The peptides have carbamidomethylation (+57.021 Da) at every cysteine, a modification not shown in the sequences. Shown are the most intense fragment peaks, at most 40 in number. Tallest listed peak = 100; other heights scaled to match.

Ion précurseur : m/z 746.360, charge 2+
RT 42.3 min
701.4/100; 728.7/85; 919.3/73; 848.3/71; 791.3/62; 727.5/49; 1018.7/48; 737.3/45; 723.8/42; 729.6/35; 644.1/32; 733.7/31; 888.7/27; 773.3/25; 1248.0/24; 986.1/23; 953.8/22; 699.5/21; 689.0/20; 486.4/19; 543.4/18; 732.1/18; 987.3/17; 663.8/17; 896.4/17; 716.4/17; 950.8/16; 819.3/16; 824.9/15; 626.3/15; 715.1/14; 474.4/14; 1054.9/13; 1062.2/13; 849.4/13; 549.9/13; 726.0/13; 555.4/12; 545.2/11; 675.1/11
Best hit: ESAWVAFPSSADPK, 90%
Modifications: none
Elemental formula: C68H98N16O22
Monoisotopic mass: 1490.7042 Da
Intensity explained: 47%
Bond coverage: 5 of 13
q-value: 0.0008
Order taken from the database: E1-W4, P8-S10, A11-K14
Peak assignments: 474.4 = b4, 545.2 = a5, 555.4 = b5-H2O, 626.3 = b6-H2O, 644.1 = b6, 701.4 = y7, 737.3 = p-H2O++, 773.3 = b7-H2O, 791.3 = b7, 848.3 = y8, 849.4 = y8 isotope, 919.3 = y9, 1018.7 = y10, 1062.2 = b10

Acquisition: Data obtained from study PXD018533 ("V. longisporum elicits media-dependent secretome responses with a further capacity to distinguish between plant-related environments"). Sample: Verticillium longisporum. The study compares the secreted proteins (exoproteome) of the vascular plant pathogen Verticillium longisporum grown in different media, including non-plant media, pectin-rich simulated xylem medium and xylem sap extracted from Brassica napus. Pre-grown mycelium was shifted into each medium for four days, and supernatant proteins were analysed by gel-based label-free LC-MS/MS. Conditions of this sample: strain: Vl43; material: culture supernatant (exoproteome); medium: simulated xylem medium; time: 4 days in test medium after 4 days pre-culture. Protein digestion was performed with trypsin. Recorded with CID fragmentation (instrument: LTQ Orbitrap Velos). Fragment tolerance: 0.5 m/z.